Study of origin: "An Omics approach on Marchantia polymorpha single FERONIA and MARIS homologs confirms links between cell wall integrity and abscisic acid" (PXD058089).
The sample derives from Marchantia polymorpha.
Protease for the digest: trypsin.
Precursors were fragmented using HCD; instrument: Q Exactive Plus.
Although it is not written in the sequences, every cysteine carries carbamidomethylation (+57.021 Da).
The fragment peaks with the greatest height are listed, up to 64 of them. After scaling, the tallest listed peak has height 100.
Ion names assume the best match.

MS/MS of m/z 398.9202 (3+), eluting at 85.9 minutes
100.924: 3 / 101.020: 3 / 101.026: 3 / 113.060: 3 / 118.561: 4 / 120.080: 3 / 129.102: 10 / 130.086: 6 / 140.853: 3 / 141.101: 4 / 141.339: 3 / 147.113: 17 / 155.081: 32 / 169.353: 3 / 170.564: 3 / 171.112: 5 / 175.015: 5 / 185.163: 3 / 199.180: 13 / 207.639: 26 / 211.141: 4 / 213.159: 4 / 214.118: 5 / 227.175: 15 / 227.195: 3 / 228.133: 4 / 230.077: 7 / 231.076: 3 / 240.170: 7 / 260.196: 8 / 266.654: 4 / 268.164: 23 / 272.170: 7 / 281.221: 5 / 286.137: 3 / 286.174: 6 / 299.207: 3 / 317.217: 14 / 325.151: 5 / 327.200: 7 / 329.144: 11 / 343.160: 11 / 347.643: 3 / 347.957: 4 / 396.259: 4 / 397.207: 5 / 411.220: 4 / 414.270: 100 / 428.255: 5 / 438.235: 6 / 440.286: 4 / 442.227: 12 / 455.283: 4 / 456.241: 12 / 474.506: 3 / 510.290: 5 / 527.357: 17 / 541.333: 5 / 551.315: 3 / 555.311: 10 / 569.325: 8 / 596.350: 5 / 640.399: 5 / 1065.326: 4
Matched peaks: 129.102: y1-H2O, 130.086: y1-NH3, 147.113: y1, 155.081: internal-PG, 171.112: internal-GI, 185.163: internal-VI-CO, 199.180: a2, 207.639: y4++, 213.159: internal-VI, 214.118: internal-GGV, 227.175: b2, 230.077: internal-DGG, 260.196: y2, 268.164: internal-IPG, 286.137: internal-LDG, 299.207: y3-H2O, 317.217: y3, 327.200: internal-GGVI, 329.144: internal-DGGV, 343.160: internal-LDGG, 396.259: y4-H2O, 414.270: y4, 455.283: b4, 527.357: y5, 541.333: y11++, 551.315: b6-H2O, 569.325: b6
Best candidate: LLLDGGVIPGIK, 99%
Modified residues: none
Molecular formula: C56H99N13O15
Monoisotopic mass: 1193.7384 Da
Bonds covered: 9 of 11
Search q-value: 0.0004
Source protein: Fructose-bisphosphate aldolase (AXG93_4324s1250, A0A176VZW8)
Position in protein: 92-103
Residues whose order the peaks leave open: L3-D4